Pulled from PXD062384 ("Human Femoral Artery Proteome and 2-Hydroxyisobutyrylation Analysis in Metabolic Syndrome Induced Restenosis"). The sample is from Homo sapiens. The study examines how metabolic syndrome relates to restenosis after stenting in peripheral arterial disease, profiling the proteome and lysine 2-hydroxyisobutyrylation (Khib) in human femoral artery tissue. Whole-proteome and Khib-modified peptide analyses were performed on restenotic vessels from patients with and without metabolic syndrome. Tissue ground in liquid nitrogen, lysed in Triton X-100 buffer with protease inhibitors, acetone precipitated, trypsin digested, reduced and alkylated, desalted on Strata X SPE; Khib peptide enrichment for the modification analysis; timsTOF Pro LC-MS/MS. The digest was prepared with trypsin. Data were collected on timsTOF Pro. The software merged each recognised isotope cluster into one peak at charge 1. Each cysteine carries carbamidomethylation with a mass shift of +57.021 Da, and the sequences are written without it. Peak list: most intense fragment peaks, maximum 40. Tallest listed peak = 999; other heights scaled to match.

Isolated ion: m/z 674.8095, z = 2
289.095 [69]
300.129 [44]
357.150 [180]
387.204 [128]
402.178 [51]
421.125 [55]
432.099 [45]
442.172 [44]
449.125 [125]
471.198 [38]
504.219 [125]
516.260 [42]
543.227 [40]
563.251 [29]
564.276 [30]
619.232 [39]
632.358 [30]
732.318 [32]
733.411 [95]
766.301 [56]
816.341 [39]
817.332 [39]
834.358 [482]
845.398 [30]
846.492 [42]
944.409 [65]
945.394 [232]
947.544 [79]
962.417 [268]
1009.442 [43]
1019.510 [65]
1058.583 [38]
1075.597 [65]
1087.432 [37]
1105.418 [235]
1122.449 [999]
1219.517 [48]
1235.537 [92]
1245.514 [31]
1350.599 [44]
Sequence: LLCQCLGFGSGH - almost certain, 98%
Modified residues: only the fixed ones
Matched intensity: 75%
Bonds covered: 7 of 11
Source protein: Fibronectin (FN1, P02751)
Location: 2322-2333
Specificity: one end was not made by the enzyme
Identified fragments:
ion	m/z
y3	300.129
y4	357.150
y5	504.219
y8	834.358
y9	962.417
y10	1122.449
y11	1235.537
b3	387.204
b7	845.398
y6-H2O	543.227
y8-H2O	816.341
y9-H2O	944.409
y9-NH3	945.394
y10-NH3	1105.418
int(CQ)	289.095
int(LCQ)	402.178
int(CQC)	449.125